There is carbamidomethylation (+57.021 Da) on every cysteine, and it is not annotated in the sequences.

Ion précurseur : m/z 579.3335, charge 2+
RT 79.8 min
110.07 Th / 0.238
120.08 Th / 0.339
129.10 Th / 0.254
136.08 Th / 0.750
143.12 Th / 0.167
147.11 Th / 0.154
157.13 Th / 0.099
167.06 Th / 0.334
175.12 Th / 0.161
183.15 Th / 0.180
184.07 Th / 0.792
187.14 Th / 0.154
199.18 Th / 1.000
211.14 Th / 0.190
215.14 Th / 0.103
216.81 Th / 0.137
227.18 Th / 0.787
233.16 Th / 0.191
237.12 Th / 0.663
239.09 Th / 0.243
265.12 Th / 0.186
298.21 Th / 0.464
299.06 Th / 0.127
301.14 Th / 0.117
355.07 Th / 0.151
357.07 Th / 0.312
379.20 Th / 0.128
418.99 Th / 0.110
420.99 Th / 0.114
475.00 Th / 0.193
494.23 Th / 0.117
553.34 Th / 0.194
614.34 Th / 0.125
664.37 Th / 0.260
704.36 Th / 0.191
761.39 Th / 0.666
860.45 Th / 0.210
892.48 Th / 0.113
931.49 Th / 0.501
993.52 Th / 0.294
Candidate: LLAVGPIDMTK - firm
PTMs: none | Backbone bonds with an ion: 7 of 10 | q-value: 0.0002 | Protein match: Pyruvate carboxylase (A0A0F7SPN6) | Location: 1081-1091 | Measured neutral mass: 1156.652 Da
Peak identities: y1 = 147.11, y3 = 379.20, y4 = 494.23, y6 = 704.36, y7 = 761.39, y8 = 860.45, y9 = 931.49, b2 = 227.18, b3 = 298.21, y1-H2O = 129.10, a2 = 199.18

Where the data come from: Organism of origin: Phaffia rhodozyma. The digest was prepared with trypsin. Which instrument and fragmentation? Q Exactive HF-X and HCD.